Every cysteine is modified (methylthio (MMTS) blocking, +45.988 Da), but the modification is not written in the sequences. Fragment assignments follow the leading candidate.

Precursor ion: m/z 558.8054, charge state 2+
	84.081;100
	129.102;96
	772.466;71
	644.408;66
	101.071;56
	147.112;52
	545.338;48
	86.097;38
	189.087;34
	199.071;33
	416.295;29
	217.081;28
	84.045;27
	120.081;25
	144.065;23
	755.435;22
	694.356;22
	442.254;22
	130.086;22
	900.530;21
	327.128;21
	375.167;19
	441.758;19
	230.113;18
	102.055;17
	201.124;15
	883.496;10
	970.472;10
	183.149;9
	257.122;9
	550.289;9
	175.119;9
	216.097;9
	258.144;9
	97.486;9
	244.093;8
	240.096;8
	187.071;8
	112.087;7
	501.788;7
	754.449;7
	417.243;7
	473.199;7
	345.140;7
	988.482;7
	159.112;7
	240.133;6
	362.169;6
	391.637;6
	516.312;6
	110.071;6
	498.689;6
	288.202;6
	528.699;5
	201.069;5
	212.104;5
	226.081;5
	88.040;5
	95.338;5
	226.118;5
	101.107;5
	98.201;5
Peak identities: immonium E-H2O at 84.045, immonium K-NH3 at 84.081, immonium L/I at 86.097, a1 at 88.040, immonium Q at 101.071, immonium K at 101.107, immonium E at 102.055, immonium R-NH3 at 112.087, y1-H2O at 129.102, y1-NH3 at 130.086, y1 at 147.112, a2 at 189.087, b2-H2O at 199.071, internal TQ-H2O at 212.104, b2 at 217.081, internal TQ at 230.113, internal QQ at 257.122, b3-H2O at 327.128, b3 at 345.140, y3 at 416.295, y7-H2O 2+ at 441.758, y7-NH3 2+ at 442.254, b4 at 473.199, y4 at 545.338, precursor-NH3 2+ at 550.289, y5 at 644.408, y6-H2O at 754.449, y6-NH3 at 755.435, y6 at 772.466, y7-NH3 at 883.496, y7 at 900.530
Leading candidate: DTQQVELRK
Match confidence: firm
Elemental formula: C46H81N15O17; Precursor mass error: +2.5 ppm; Matched intensity: 76%; Bond coverage: 6 of 8; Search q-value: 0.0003; Protein: Importin subunit alpha (SRP1, Q02821); Residues: 37-45; Organism: Saccharomyces cerevisiae; Order taken from the database: D1-T2, L7-R8

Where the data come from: The sample analysed here came from Saccharomyces cerevisiae. Sample details: material: whole cell lysate, affinity pulldown eluate; medium: YPD; time: mid-exponential phase. Digestion of the proteins employed trypsin. The instrument was Q Exactive.